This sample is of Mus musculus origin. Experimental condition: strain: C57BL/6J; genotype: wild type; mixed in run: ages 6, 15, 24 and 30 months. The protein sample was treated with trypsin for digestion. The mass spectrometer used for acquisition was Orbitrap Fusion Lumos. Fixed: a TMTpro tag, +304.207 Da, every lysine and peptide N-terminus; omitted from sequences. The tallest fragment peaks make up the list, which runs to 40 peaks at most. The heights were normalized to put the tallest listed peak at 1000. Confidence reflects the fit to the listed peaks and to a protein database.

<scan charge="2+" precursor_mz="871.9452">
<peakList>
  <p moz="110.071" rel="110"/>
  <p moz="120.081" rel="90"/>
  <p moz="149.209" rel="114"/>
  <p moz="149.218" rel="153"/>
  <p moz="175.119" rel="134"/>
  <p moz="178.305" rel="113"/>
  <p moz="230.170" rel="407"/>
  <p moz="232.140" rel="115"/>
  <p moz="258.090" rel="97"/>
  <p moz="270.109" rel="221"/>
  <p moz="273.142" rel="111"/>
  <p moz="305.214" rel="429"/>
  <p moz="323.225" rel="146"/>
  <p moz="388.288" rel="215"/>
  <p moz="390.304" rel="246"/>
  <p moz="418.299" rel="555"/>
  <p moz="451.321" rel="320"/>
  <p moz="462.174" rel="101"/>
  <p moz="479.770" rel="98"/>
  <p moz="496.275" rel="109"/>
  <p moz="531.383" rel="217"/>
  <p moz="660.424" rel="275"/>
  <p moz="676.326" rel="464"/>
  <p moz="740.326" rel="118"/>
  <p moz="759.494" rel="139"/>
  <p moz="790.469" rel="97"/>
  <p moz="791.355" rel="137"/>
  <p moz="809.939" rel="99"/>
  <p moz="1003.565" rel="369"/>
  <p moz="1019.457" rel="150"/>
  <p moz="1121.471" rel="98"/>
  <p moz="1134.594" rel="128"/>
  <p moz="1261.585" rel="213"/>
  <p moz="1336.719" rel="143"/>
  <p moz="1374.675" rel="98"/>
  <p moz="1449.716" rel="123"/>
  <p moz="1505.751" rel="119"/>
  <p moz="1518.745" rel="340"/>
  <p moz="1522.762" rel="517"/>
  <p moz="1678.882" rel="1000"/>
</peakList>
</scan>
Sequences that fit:
1) LIEVEDMMVM[Oxidation]GR (0.55)
2) LIEVEDMM[Oxidation]VMGR (0.40)
3) LIEVEDM[Oxidation]MVMGR (0.05)
The site of the modification is ambiguous.
Protein match: Smoothelin-like protein 2 (Smtnl2, Q8CI12) | Species: Mus musculus | Measured neutral mass: 1741.876 Da
Marked peaks for the leading candidate: 175.119 y1+; 232.140 y2+; 740.326 y6+; 418.299 b1+; 531.383 b2+; 660.424 b3+; 759.494 b4+; 1003.565 b6+; 1134.594 b7+; 676.326 y6-CH4SO+; 791.355 y7-CH4SO+; 1261.585 y11-CH4SO+; 390.304 a1+; 305.214 whole tag